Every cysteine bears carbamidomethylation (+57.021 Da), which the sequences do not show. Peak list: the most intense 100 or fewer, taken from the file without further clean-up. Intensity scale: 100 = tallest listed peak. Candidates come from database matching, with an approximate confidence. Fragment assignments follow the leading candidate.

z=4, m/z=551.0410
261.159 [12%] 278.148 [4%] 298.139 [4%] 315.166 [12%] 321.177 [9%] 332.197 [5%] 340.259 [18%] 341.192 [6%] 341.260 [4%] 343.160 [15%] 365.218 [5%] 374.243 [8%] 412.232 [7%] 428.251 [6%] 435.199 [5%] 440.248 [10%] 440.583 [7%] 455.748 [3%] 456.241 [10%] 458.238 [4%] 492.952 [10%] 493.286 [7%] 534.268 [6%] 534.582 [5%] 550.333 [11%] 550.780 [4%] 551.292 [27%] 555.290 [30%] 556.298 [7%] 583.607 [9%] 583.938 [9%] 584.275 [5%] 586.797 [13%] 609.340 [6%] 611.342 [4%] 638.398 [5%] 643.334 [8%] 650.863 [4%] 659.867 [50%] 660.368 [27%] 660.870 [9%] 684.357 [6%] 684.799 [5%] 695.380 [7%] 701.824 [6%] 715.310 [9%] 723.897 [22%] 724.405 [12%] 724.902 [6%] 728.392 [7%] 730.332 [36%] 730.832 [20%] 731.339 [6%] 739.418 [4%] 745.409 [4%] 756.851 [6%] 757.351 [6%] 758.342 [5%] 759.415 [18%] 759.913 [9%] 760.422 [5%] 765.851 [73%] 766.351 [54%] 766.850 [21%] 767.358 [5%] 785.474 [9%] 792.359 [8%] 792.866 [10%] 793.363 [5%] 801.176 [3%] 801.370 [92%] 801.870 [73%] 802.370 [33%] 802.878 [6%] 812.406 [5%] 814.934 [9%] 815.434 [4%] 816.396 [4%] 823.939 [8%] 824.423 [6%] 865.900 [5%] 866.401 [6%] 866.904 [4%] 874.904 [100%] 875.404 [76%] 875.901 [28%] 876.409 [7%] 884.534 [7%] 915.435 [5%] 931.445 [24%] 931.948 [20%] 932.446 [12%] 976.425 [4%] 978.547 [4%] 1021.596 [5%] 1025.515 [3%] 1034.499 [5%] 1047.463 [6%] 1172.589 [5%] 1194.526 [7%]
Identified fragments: {"874.904": "y16^2+", "801.370": "y15^2+", "875.404": "y16^2+ M+1", "765.851": "y14^2+", "801.870": "y15^2+ M+1", "766.351": "y14^2+ M+1", "730.332": "y13^2+", "802.370": "y15^2+ M+2", "555.290": "y5", "875.901": "y16^2+ M+2", "931.445": "y17^2+", "766.850": "y14^2+ M+2", "730.832": "y13^2+ M+1", "931.948": "y17^2+ M+1", "340.259": "b3", "261.159": "LF internal", "932.446": "y17^2+ M+2", "792.866": "y15-17^2+", "814.934": "b15-18^2+", "583.607": "y16^3+", "321.177": "y3", "583.938": "y16^3+ M+1", "792.359": "y15-18^2+", "374.243": "LLF internal", "823.939": "b15^2+", "556.298": "y5 M+1", "876.409": "y16^2+ M+3", "731.339": "y13^2+ M+2", "802.878": "y15^2+ M+3", "757.351": "y14-18^2+ M+1", "701.824": "y12^2+", "756.851": "y14-18^2+", "866.401": "y16-18^2+ M+1", "865.900": "y16-18^2+", "767.358": "y14^2+ M+3", "584.275": "y16^3+ M+2", "534.582": "y15^3+", "793.363": "y15-17^2+ M+1", "332.197": "LFA internal", "915.435": "y8", "458.238": "y4", "278.148": "y5^2+", "815.434": "b15-18^2+ M+1", "866.904": "y16-18^2+ M+2", "341.260": "b3 M+1"}
Peptide candidates:
- LLLLFAAGSRDESLCPHSSK - 0.99
PTMs: only the fixed ones
Formula: C96H157N27O30S
Monoisotopic mass: 2200.1310 Da
Bonds covered: 10 of 19
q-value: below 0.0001
Observed mass: 2200.135 Da
Probable second peptide in the scan: AGDVIVEAGAPAEHVFLLAHGK, 4+, precursor 551.05. Ions: y3 341.192, b4 343.160, y4 412.232, y6 638.398, b7 684.357, y8 884.534, y9 1021.596

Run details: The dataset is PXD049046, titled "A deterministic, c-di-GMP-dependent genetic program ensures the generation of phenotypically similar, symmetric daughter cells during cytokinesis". The sample analysed here came from Myxococcus xanthus. Enzyme used for proteolysis: trypsin. Acquisition: HCD on Orbitrap Exploris 480.